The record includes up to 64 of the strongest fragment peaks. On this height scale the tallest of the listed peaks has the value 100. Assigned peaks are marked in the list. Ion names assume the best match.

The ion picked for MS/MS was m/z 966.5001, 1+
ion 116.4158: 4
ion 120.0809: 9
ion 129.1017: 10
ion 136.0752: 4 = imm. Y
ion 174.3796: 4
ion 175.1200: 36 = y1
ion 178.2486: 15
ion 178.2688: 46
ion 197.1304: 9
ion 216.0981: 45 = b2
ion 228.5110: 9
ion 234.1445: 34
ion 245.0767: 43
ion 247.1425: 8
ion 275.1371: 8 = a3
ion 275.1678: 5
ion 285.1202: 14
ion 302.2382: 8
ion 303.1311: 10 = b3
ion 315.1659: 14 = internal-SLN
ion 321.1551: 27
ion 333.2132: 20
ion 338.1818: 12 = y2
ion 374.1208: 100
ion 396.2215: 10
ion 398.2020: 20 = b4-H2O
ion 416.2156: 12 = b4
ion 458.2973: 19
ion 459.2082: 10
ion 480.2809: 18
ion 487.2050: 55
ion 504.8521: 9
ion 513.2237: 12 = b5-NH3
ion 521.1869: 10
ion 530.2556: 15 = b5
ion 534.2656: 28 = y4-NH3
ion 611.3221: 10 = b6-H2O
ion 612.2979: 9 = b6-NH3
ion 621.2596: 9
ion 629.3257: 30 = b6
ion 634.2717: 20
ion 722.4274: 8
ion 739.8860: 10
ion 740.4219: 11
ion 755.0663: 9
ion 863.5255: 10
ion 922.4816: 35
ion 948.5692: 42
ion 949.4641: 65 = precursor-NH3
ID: NTSLNVYR (confidence 0.99)
Formula: C41H67N13O14; Share of listed intensity explained: 34%; Backbone bonds with an ion: 6 of 7; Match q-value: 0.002; Protein: Complex I assembly factor TIMMDC1, mitochondrial (TIMMDC1, Q9NPL8); Taxon: Homo sapiens; Neutral mass: 965.493 Da; Residues the ladder does not order: N1-T2
Further peaks fit a co-eluting peptide: DEEIFVSK (1+, m/z 966.48): 234.1445 (y2) | 245.0767 (b2) | 333.2132 (y3) | 374.1208 (b3) | 480.2809 (y4) | 487.2050 (b4) | 634.2717 (b5)

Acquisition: The sample originates from Homo sapiens. Experimental condition: clinical group: acute myeloid leukemia; extract: HLA-bound peptides (immunoprecipitation). Peptides analyzed as is, no protease digest. The fragmentation method was HCD.